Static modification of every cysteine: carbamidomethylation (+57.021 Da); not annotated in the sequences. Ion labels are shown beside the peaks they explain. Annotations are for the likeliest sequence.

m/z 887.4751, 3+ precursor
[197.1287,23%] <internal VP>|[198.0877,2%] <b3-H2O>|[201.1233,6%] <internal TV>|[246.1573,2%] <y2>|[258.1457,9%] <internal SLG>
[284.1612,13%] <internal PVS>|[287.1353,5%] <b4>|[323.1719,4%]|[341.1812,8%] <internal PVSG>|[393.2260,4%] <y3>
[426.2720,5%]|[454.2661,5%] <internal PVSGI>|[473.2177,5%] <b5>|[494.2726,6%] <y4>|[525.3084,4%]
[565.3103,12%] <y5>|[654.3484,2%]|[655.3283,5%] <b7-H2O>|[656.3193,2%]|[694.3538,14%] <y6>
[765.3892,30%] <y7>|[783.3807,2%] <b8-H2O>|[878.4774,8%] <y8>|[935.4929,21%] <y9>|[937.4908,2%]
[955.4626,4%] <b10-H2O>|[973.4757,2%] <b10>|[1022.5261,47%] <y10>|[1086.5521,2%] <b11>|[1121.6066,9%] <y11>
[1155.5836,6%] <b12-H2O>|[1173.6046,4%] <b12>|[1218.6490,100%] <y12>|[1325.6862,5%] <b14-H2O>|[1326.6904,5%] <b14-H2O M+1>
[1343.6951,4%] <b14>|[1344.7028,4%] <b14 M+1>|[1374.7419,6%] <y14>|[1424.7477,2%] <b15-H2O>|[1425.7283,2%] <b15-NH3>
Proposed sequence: GTGAWTVQTALSLGVPVSGIAEATFAR
Confidence in the match: near certain
Modified residues: none | Monoisotopic mass: 2659.3970 Da | Matched intensity: 95% | Backbone bonds with an ion: 18 of 26 | Observed mass: 2659.403 Da

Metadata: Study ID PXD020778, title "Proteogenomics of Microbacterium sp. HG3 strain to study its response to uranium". Taxon: Microbacterium sp. The digesting enzyme was trypsin. The measurements were made on Q Exactive HF.